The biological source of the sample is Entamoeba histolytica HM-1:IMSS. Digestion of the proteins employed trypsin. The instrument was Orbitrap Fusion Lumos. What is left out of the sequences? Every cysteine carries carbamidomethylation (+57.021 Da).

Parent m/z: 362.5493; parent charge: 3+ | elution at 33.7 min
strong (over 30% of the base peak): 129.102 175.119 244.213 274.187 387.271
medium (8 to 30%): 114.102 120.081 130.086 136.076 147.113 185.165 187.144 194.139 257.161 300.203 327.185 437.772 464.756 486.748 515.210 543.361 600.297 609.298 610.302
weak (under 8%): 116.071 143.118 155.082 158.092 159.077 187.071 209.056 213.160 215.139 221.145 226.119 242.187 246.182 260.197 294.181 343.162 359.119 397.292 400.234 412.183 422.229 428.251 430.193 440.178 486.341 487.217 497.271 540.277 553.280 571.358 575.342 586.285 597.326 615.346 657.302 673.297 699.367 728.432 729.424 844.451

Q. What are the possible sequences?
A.
- IKDADGVIVR: almost certain, 98%

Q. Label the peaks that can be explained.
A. y1-NH3 = 158.092 | y1 = 175.119 | y3++ = 194.139 | b2 = 242.187 | y2-NH3 = 257.161 | y2 = 274.187 | internal ADGV = 343.162 | internal DADG = 359.119 | y3 = 387.271 | b4 = 428.251 | internal KDAD = 430.193 | y4 = 486.341 | y5 = 543.361 | b6 = 600.297 | b7 = 699.367 | y7 = 729.424 | y8 = 844.451

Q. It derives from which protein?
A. D-3-phosphoglycerate dehydrogenase, putative (EHI_060860, A0A8U0WPL1), residues 46 to 55 (shared; other genes: 1).